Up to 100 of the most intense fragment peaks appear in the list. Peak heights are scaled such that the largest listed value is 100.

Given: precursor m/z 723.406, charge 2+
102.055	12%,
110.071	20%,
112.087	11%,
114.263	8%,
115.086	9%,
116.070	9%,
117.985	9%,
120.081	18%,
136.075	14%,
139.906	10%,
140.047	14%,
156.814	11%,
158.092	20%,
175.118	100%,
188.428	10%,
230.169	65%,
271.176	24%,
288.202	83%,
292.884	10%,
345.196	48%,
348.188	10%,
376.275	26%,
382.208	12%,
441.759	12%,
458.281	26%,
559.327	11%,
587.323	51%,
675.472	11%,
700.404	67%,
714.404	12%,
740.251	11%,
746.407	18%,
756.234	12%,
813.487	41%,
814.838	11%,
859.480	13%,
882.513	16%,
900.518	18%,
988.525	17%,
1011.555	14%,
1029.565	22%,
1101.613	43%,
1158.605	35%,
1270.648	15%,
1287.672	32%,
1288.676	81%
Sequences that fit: {"[TMT6plex]-DLEIISEELR": 0.99}
Modifications: a TMT 6/10/11-plex tag on the N-terminus
Elemental formula: C60[13C]4H109N14[15N]O22
Theoretical neutral mass: 1444.7976 Da
Species: Nematostella vectensis
Assigned peaks: 102.055: imm(E) | 112.087: imm(R-NH3) | 158.092: y1-NH3 | 175.118: y1 | 230.169: intact tag | 271.176: y2-NH3 | 288.202: y2 | 345.196: b1 | 458.281: b2 | 559.327: a3 | 587.323: b3 | 700.404: b4 | 714.404: prec-H2O^2 | 746.407: y6 | 813.487: b5 | 859.480: y7 | 882.513: b6-H2O | 900.518: b6 | 988.525: y8 | 1011.555: b7-H2O | 1029.565: b7 | 1101.613: y9 | 1158.605: b8

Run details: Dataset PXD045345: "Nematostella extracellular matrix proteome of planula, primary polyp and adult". organism=Nematostella vectensis. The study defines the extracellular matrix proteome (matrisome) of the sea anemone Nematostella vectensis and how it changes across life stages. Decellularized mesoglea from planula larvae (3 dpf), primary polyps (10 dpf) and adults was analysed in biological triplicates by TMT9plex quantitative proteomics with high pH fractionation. Sample details: material: decellularized mesoglea (extracellular matrix). The protein sample was treated with trypsin for digestion. These spectra were measured on Q Exactive.